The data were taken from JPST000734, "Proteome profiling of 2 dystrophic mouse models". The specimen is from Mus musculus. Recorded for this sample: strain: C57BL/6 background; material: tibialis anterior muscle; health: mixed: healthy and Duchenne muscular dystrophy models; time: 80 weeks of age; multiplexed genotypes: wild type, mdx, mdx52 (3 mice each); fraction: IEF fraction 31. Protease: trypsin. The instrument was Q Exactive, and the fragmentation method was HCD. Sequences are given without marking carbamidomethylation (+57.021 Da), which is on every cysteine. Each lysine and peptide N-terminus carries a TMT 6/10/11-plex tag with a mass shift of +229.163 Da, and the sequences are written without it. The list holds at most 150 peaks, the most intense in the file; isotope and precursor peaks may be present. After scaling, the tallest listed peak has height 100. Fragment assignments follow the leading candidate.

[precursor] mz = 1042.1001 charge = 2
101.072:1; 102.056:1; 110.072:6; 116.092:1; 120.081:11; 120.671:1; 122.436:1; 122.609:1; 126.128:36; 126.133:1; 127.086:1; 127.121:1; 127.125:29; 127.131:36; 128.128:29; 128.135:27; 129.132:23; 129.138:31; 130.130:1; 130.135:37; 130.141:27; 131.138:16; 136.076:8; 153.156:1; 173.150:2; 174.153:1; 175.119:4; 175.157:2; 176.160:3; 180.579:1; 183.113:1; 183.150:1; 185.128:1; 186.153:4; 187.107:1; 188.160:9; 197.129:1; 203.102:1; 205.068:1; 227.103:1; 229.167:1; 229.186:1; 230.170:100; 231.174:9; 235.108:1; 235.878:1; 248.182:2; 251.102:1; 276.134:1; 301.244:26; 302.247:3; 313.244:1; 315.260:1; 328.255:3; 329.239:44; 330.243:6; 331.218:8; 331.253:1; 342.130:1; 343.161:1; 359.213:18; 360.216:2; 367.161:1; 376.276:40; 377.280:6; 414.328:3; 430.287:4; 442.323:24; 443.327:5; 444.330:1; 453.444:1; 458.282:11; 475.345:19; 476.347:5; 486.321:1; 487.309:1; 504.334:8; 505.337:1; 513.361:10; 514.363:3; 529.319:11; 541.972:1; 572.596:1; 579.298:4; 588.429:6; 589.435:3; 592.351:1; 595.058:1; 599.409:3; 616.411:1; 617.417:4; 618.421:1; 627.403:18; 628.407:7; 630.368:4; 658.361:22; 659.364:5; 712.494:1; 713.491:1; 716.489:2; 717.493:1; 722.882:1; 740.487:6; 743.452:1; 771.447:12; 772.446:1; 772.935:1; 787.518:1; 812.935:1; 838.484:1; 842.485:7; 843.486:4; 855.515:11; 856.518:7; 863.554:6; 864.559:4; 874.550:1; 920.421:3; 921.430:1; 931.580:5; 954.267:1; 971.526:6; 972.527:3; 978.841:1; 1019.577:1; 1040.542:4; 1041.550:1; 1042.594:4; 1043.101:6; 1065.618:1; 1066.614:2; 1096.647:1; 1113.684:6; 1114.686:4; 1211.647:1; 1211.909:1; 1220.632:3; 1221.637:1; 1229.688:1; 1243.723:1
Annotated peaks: 376.276 [y1]; 475.345 [y2]; 588.429 [y3]; 716.489 [y4]; 863.554 [y5]; 1065.618 [y7]; 329.239 [b1]; 442.323 [b2]; 513.361 [b3]; 627.403 [b4]; 740.487 [b5]; 855.515 [b6]; 1220.632 [b9]; 1211.647 [y8-NH3]; 838.484 [b6-NH3]; 301.244 [a1]; 414.328 [a2]; 599.409 [a4]; 712.494 [a5]; 185.128 [internal IA]; 251.102 [internal YS]; 276.134 [internal FQ]; 343.161 [internal NLD]; 101.072 [Imm-Q]; 120.081 [Imm-F]; 136.076 [Imm-Y]; 230.170 [tag ion]; 126.128 [tag reporter]; 126.133 [tag reporter]; 127.121 [tag reporter]; 127.125 [tag reporter]; 127.131 [tag reporter]; 128.128 [tag reporter]; 128.135 [tag reporter]; 129.132 [tag reporter]; 129.138 [tag reporter]; 130.130 [tag reporter]; 130.135 [tag reporter]; 130.141 [tag reporter]; 131.138 [tag reporter]; 231.174 [tag ion isotope]; 302.247 [a1 isotope]; 330.243 [b1 isotope]; 377.280 [y1 isotope]; 443.327 [b2 isotope]; 444.330 [b2 2nd isotope]; 476.347 [y2 isotope]; 514.363 [b3 isotope]; 589.435 [y3 isotope]; 628.407 [b4 isotope]; 717.493 [y4 isotope]; 856.518 [b6 isotope]; 864.559 [y5 isotope]; 1066.614 [y7 isotope]; 1221.637 [b9 isotope]
First choice: VIANLDYSDFQIVK
Estimated probability: 99%
Other candidates: none
Theoretical neutral mass: 2082.1767 Da
Mass error: +4.3 ppm
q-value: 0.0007
Source protein: Acylphosphatase-1 (Acyp1, P56376)
Location: 86-99
Taxon: Mus musculus
Measured neutral mass: 2082.186 Da
Order not fixed by the main ion series: S8-D9